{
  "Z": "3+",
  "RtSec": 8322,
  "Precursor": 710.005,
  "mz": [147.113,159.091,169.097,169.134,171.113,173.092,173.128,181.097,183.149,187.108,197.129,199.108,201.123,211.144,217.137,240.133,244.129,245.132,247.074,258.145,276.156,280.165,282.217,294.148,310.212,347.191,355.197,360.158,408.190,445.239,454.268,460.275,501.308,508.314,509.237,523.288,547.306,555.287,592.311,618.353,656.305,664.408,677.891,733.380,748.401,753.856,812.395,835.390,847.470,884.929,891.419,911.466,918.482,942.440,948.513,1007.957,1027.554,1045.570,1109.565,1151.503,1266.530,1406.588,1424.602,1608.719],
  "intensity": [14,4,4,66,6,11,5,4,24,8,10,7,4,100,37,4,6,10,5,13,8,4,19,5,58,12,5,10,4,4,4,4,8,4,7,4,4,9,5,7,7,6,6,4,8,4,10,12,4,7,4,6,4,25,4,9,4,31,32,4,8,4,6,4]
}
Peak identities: 147.11 [y1]; 276.16 [y2]; 347.19 [y3]; 460.28 [y4]; 547.31 [y5]; 618.35 [y6]; 733.38 [y7]; 753.86 [y13++]; 835.39 [y14++]; 884.93 [y15++]; 942.44 [y16++]; 1007.96 [y17++]; 245.13 [b2]; 360.16 [b3]; 891.42 [b15++]; 258.15 [y2-H2O]; 217.14 [a2]
Proposed sequence: LMDVYERLDEMDASLAEK, probability 99%
Mods: none
Chemical formula: C90H146N22O33S2
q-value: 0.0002
Neutral mass: 2126.993 Da

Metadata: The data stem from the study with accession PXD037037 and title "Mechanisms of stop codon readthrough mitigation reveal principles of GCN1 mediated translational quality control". Organisms in this study: Caenorhabditis elegans and Homo sapiens. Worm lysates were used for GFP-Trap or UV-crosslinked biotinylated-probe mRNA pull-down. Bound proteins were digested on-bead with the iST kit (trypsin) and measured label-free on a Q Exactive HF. Digestion: trypsin. Run on Q Exactive HF, fragmented with HCD.